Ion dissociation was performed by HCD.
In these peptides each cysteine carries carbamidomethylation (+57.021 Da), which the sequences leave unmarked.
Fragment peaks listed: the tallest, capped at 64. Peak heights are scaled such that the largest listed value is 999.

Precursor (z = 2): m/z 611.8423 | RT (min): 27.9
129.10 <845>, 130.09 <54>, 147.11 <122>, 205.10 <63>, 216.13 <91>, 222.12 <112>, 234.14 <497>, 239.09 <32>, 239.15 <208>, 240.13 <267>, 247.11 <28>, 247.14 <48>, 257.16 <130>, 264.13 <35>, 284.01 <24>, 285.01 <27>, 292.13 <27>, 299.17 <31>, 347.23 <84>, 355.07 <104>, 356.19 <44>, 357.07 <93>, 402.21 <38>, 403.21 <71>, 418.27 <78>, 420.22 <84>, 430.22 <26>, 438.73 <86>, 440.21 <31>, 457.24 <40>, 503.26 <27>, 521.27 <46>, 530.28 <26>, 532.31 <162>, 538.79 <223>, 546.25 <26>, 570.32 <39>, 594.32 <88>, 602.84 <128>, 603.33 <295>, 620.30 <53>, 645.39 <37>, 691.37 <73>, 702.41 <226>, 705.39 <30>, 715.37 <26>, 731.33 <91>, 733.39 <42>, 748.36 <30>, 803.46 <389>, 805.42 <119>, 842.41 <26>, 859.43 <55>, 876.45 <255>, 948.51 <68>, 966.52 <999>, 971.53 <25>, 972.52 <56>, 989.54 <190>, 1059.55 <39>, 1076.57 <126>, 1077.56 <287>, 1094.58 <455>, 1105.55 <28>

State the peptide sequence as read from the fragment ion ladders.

The precursor m/z of 611.8423 at charge 2+ translates to a neutral mass of 1221.670 Da.

Beginning at water plus a proton (19.018), read the y ions from the C-terminus:
y1 147.11: +128.09 = K
y2 234.14: +87.03 = S
y3 347.23: +113.09 = L/I
y4 418.27: +71.04 = A
y5 532.31: +114.04 = N
y6 645.39: +113.08 = L/I
y7 702.41: +57.02 = G
y8 803.46: +101.05 = T
y9 966.52: +163.06 = Y
y10 1094.58: +128.06 = Q
Delta mass, final y ion to intact peptide (MH+): 128.10 = K

b ions: N-terminus first, starting mass one proton (1.007):
b2 257.16: +256.15 = a gap, perhaps K + Q
b3 420.22: +163.06 = Y
b4 521.27: +101.05 = T
b6 691.37: +170.10 = a gap, perhaps A + V, or G + L/I
b7 805.42: +114.05 = N
b8 876.45: +71.03 = A
b9 989.54: +113.09 = L/I
b10 1076.57: +87.03 = S
From the end of the b ladder to the whole peptide (MH+, less water): 128.10 = K

Peptide matched to the spectrum: KQYTGINAISK, computed mass 1221.672 Da. The steps do not tell L from I, so the letters chosen there are not shown by the ladders.

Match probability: 0.99
Peak assignments: 966.52 [y9], 129.10 [y1-H2O], 234.14 [y2], 1094.58 [y10], 803.46 [y8], 603.33 [parent-NH3^2], 1077.56 [y10-NH3], 240.13 [b2-NH3], 876.45 [b8], 702.41 [y7], 538.79 [b10^2], 239.15 [b2-H2O], 989.54 [b9], 532.31 [y5], 257.16 [b2], 602.84 [parent-H2O^2], 1076.57 [b10], 147.11 [y1], 805.42 [b7], 216.13 [y2-H2O], 438.73 [b8^2], 420.22 [b3], 347.23 [y3], 418.27 [y4], 691.37 [b6], 948.51 [y9-H2O], 972.52 [b9-NH3], 859.43 [b8-NH3], 130.09 [y1-NH3], 521.27 [b4], 1059.55 [b10-NH3], 402.21 [b3-H2O], 645.39 [y6], 264.13 [int(QY-CO)], 299.17 [int(INA)], 503.26 [b4-H2O], 292.13 [int(QY)], 530.28 [b10-NH3^2], 430.22 [b8-NH3^2], 971.53 [b9-H2O]